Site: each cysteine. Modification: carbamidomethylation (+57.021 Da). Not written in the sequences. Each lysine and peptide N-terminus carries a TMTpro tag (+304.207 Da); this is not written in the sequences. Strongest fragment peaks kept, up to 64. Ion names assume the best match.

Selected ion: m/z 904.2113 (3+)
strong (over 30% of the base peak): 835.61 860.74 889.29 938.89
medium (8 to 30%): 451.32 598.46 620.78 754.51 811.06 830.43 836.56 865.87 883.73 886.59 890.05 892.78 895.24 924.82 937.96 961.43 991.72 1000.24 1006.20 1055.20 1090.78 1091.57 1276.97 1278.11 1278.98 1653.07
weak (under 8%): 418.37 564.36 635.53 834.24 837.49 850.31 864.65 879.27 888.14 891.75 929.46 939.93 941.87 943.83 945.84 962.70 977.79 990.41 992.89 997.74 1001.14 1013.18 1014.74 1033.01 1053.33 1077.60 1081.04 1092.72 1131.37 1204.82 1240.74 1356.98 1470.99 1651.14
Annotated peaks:
y5(2+) 418.37
y1 451.32
b8(2+) 754.51
b9(2+) 811.06
y5 835.61
y5 13C 836.56
b10(2+) 860.74
b11(2+) 889.29
b12(2+) 938.89
y7 991.72
y7 13C 992.89
y8 1090.78
b5 1240.74
y11-17 1356.98
y12 1470.99
Possible peptides:
* SWETKPGLLVGVPGMVK: 0.99
Modified residues: only the fixed ones | Theoretical neutral mass: 2709.6073 Da | Mass error: +1.8 ppm | Explained intensity: 48% | Cleavages seen: 7 of 16 | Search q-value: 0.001 | Protein's organism: Homo sapiens | Order taken from the database: S1-K5, P6-L8, P13-V16

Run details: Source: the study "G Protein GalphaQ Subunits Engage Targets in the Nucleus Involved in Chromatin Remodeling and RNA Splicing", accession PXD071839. Sample species: Homo sapiens. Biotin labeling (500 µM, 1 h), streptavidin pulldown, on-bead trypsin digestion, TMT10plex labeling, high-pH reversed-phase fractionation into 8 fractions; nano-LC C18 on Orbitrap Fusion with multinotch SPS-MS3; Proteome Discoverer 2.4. Conditions of this sample: strain: HEK293A; material: cells; extract: streptavidin pulldown of biotinylated proteins; multiplexed conditions: Galphaq(Q209L)-TurboID, Galphaq(wild type)-TurboID, TurboID-CaaX control. The proteins were cleaved with trypsin. Instrument: Orbitrap Fusion (fragmentation by CID). Fragment tolerance: 0.5 m/z.